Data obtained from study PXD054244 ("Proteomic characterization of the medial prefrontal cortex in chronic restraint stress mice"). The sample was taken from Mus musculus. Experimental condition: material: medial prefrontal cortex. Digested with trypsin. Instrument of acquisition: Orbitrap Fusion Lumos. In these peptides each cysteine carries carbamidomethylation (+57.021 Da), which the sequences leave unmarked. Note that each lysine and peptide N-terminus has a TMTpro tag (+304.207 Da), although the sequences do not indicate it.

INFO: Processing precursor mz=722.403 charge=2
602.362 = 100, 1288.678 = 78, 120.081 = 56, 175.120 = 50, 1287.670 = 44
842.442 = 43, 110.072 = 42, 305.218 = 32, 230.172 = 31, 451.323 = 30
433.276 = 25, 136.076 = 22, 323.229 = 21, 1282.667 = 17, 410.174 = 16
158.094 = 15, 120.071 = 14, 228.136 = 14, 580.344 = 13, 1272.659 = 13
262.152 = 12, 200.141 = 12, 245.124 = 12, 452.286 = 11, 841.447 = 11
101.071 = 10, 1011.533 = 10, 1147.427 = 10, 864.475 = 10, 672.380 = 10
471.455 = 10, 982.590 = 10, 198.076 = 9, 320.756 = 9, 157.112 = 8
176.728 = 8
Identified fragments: y5 (602.362); Imm-F (120.081); y1 (175.120); b4 (842.442); whole tag (305.218); b1 (433.276); internal-FFD (410.174); y1-NH3 (158.094); internal-IN (228.136); b2 (580.344); y2 (262.152); internal-IN-CO (200.141); y2-NH3 (245.124); Imm-Q (101.071); y8 (1011.533); y7 (864.475)
Top hit: QFFDINISR
Certainty: 99%
Elemental formula: C60[13C]7H103N15[15N]2O18
Share of listed intensity explained: 51%
Bonds covered: 5 of 8
Precursor neutral mass: 1442.791 Da